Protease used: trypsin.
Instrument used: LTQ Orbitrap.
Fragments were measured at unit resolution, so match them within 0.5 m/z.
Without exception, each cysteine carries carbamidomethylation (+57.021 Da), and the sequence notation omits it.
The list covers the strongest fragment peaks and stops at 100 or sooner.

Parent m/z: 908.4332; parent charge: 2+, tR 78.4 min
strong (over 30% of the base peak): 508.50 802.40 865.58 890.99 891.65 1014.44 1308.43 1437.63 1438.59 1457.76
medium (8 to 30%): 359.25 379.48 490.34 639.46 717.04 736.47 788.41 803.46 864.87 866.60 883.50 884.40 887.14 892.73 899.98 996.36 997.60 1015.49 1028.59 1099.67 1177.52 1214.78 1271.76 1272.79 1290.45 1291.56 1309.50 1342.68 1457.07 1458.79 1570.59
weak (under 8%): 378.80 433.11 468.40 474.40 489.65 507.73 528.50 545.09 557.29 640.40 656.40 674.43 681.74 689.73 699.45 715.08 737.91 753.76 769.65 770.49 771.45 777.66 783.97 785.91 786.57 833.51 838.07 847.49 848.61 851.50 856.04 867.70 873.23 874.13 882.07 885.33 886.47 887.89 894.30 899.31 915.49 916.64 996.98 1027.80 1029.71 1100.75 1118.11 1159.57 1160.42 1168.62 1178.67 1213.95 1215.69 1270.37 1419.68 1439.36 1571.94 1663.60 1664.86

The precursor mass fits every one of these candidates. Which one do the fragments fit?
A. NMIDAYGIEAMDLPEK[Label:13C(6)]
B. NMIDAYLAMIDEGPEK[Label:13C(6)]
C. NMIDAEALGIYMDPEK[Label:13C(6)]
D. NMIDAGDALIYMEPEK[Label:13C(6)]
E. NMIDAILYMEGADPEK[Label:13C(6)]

D - NMIDAGDALIYMEPEK[Label:13C(6)]. Matched b and y ions by option: 13 for A, 13 for B, 16 for C, 24 for D and 14 for E.

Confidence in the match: 0.99
Peak identities:
mz,ion
359.25,b3
379.48,y3
474.40,b4
490.34,y4-H2O
508.50,y4
639.46,y5
640.40,y5 13C
699.45,b7-H2O
770.49,b8-H2O
771.45,b8-NH3
785.91,y14++
788.41,b8
802.40,y6
803.46,y6 13C
851.50,y15++
883.50,b9-H2O
884.40,b9-NH3
885.33,b9-NH3 13C
915.49,y7
916.64,y7 13C
996.36,b10-H2O
997.60,b10-NH3
1014.44,b10
1015.49,b10 13C
1028.59,y8
1029.71,y8 13C
1099.67,y9
1100.75,y9 13C
1159.57,b11-H2O
1160.42,b11-H2O 13C
1177.52,b11
1178.67,b11 13C
1214.78,y10
1215.69,y10 13C
1271.76,y11
1272.79,y11 13C
1290.45,b12-H2O
1308.43,b12
1309.50,b12 13C
1342.68,y12
1419.68,b13-H2O
1437.63,b13
1438.59,b13 13C
1457.76,y13
1458.79,y13 13C
1570.59,y14